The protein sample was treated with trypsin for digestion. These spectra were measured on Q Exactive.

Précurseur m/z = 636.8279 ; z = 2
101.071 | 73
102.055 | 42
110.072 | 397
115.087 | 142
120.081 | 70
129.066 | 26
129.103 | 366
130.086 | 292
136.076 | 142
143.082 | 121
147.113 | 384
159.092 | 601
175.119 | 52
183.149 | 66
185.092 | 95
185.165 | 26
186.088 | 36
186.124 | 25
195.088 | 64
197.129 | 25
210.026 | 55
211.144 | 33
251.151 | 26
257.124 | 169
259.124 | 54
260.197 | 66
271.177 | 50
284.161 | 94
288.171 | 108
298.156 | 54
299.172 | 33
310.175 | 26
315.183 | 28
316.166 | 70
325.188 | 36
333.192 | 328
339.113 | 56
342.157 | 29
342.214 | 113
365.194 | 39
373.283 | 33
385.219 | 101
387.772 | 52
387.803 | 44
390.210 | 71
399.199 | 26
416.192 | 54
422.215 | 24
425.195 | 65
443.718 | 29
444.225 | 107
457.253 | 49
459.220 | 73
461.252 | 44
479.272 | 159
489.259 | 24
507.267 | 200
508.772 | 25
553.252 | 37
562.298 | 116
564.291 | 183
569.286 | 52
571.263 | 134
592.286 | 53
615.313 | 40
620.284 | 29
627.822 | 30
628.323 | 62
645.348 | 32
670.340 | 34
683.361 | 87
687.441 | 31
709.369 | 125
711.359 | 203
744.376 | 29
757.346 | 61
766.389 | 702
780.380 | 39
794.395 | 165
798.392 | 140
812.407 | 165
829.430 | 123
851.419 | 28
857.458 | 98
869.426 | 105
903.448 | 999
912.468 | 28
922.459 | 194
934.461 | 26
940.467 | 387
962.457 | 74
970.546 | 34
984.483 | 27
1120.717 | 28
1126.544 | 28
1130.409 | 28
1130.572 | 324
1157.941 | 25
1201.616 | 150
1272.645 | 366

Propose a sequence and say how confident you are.
AAGGLHGFTQWK
Conf.: 0.99

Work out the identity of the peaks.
[(101.071, "immonium Q"), (110.072, "immonium H"), (115.087, "a2"), (120.081, "immonium F"), (129.066, "AG internal"), (129.103, "y1-H2O"), (130.086, "y1-NH3"), (143.082, "b2"), (147.113, "y1"), (159.092, "immonium W"), (186.088, "AGG internal"), (195.088, "HG internal"), (251.151, "LH internal"), (257.124, "b4"), (299.172, "AGGL internal"), (315.183, "y2-H2O"), (316.166, "y2-NH3"), (333.192, "y2"), (342.157, "HGF internal"), (365.194, "GGLH internal"), (416.192, "TQW internal"), (443.718, "y7-NH3^2+"), (444.225, "y3-NH3"), (461.252, "y3"), (479.272, "a6"), (489.259, "b6-H2O"), (507.267, "b6"), (508.772, "y8^2+"), (562.298, "y4"), (564.291, "b7"), (627.822, "precursor-H2O^2+"), (683.361, "a8"), (709.369, "y5"), (711.359, "b8"), (766.389, "y6"), (794.395, "b9-H2O"), (812.407, "b9"), (903.448, "y7"), (912.468, "a10"), (922.459, "b10-H2O"), (940.467, "b10"), (1126.544, "b11"), (1130.572, "y10"), (1201.616, "y11"), (1272.645, "precursor")]

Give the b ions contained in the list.
b2, b4, b6, b7, b8, b9, b10 and b11.

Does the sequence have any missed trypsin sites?
There are none.

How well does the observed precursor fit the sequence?
theoretical_mz=636.8278; error=+0.1 ppm.